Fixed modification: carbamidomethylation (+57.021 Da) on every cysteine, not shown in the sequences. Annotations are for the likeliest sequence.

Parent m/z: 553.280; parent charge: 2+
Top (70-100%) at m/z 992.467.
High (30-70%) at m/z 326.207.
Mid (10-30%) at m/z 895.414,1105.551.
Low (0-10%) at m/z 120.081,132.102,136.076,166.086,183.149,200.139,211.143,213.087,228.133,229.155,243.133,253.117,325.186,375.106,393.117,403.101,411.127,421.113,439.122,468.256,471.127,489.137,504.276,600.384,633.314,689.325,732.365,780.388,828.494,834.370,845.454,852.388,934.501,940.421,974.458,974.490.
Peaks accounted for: 132.10 (y(1) +L), 504.28 (y(4) +RES), 633.31 (y(5) +E), 780.39 (y(6) +F), 895.41 (y(7) +D), 992.47 (y(8) +P), 211.14 (b(2) +LP), 974.46 (b(8)), 183.15 (a(2)), 1105.55 (precursor), 213.09 (int(PD)), 120.08 (immonium F)
Likeliest peptide: LPDFERESL
Match probability: 99%
Modifications: none | Elemental formula: C49H76N12O17 | Calculated mass: 1104.5451 Da | Matched intensity: 62% | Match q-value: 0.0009 | Protein: Probable E3 ubiquitin-protein ligase HERC1 (HERC1, Q15751) | Location: 62-70

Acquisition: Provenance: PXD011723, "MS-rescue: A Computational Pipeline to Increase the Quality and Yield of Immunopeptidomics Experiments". The material is from Homo sapiens. Measurement was carried out with no protease digestion. Analysis was carried out on Orbitrap Fusion Lumos.